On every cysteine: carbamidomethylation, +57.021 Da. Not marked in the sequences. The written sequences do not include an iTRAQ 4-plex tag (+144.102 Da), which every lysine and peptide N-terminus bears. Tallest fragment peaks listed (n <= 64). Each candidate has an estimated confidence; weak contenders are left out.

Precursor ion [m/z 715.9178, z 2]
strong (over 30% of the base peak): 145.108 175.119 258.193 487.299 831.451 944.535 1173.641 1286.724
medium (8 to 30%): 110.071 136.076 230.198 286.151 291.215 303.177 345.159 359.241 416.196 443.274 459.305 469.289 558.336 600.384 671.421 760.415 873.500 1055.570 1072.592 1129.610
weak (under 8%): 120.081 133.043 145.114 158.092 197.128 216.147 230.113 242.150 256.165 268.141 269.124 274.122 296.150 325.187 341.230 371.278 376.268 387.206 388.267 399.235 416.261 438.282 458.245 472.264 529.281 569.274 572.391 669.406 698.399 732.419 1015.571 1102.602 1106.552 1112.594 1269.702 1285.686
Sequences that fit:
1. ITQLCLAAIQR, 99%
Modifications: only the fixed ones | Formula: C59[13C]3H111N18[15N]O17S | Monoisotopic mass: 1429.8197 Da | Intensity explained: 72% | Bonds covered: 10 of 10 | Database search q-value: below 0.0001 | Taxon: Mus musculus | Measured neutral mass: 1429.821 Da | Order not fixed by the main ion series: none
Matched peaks:
| m/z | ion |
|---|---|
| 133.043 | imm. C(cam) |
| 145.108 | intact tag |
| 158.092 | y1-NH3 |
| 175.119 | y1 |
| 230.113 | internal TQ |
| 230.198 | a1 |
| 242.150 | internal QL |
| 256.165 | internal LAA |
| 258.193 | b1 |
| 274.122 | internal LC |
| 286.151 | y2-NH3 |
| 303.177 | y2 |
| 341.230 | b2-H2O |
| 345.159 | internal CLA |
| 359.241 | b2 |
| 387.206 | internal LCL |
| 399.235 | y3-NH3 |
| 416.196 | internal CLAA |
| 416.261 | y3 |
| 458.245 | internal LCLA |
| 459.305 | a3 |
| 469.289 | b3-H2O |
| 487.299 | b3 |
| 558.336 | y5 |
| 572.391 | a4 |
| 600.384 | b4 |
| 671.421 | y6 |
| 732.419 | a5 |
| 760.415 | b5 |
| 831.451 | y7 |
| 873.500 | b6 |
| 944.535 | b7 |
| 1015.571 | b8 |
| 1055.570 | y9-NH3 |
| 1072.592 | y9 |
| 1173.641 | y10 |

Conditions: The specimen is from Mus musculus. Conditions of this sample: material: sperm; itraq mix: Cmtm4 knockout and wild type. The protein sample was treated with trypsin for digestion. Instrument used: Q Exactive.